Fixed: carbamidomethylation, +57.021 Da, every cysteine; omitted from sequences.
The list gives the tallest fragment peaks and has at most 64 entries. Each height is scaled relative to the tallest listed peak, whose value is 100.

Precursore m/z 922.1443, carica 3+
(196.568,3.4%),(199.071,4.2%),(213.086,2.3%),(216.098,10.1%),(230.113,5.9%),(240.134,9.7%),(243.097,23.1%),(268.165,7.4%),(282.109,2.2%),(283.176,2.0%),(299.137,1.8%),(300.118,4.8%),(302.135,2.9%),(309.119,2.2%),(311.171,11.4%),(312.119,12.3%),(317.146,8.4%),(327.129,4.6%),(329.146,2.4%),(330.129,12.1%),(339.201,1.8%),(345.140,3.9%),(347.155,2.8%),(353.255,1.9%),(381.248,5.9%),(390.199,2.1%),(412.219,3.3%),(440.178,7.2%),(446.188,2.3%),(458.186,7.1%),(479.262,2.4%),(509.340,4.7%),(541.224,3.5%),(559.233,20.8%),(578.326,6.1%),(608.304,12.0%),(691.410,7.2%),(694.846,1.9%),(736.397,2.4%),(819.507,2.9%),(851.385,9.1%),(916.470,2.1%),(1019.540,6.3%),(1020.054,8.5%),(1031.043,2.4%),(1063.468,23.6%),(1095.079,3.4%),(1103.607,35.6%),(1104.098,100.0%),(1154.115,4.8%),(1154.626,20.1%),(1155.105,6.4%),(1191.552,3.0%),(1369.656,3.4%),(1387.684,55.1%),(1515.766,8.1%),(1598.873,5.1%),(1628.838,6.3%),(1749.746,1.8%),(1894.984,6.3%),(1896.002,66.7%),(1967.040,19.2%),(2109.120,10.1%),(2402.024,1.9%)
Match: (ac)-AESQTPAAAPAVIKPVKPDQDAFNEK
How sure: 99%
Elemental formula: C122H194N32O41
Precursor error: +1.1 ppm
Explained intensity: 68%
Bond coverage: 16 of 25
Organism: Sordaria macrospora
Stretches of unproven order: A1-E2, P10-V12, P15-V16, P18-D19, Q20-D21, A22-F23, N24-K26
Annotated peaks: [(390.199, "y_3 +NEK"), (608.304, "y_5 +AF"), (851.385, "y_7 +QD"), (1063.468, "y_9 +PD"), (1191.552, "y_10 +K"), (1387.684, "y_12 +PV"), (1515.766, "y_13 +K"), (1628.838, "y_14 +I"), (1896.002, "y_17 +PAV"), (1967.040, "y_18 +A"), (1019.540, "y_19²⁺ +A"), (2109.120, "y_20 +A"), (1103.607, "y_21²⁺ +P"), (1154.115, "y_22²⁺ +T"), (243.097, "b_2 +(ac)-AE"), (330.129, "b_3 +S"), (458.186, "b_4 +Q"), (559.233, "b_5 +T"), (1369.656, "y_12-H2O"), (1095.079, "y_21-NH3²⁺"), (312.119, "b_3-H2O"), (440.178, "b_4-H2O"), (541.224, "b_5-H2O"), (302.135, "a_3"), (916.470, "parent-NH3³⁺"), (213.086, "int(PD)"), (216.098, "int(SQ)"), (230.113, "int(QT)"), (240.134, "int(PAA)"), (268.165, "int(PAV)"), (311.171, "int(PAAA)"), (317.146, "int(SQT)"), (327.129, "int(ESQ-H2O)"), (339.201, "int(APAV)"), (345.140, "int(ESQ)"), (381.248, "int(PAVI)"), (446.188, "int(ESQT)"), (479.262, "int(PAAAPA)"), (509.340, "int(PAVIK)")]

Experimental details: Organism: Sordaria macrospora. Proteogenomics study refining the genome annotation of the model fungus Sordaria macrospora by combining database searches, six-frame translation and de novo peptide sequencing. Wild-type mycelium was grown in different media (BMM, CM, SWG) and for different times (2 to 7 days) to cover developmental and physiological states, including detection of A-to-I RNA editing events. Conditions of this sample: strain: R19027 (wild type); genotype: wild type; genome: PRJNA391581; material: mycelium; time: 7 days; medium: BMM liquid medium; method: trypsin digestion, pH 8. Digestion protease: trypsin.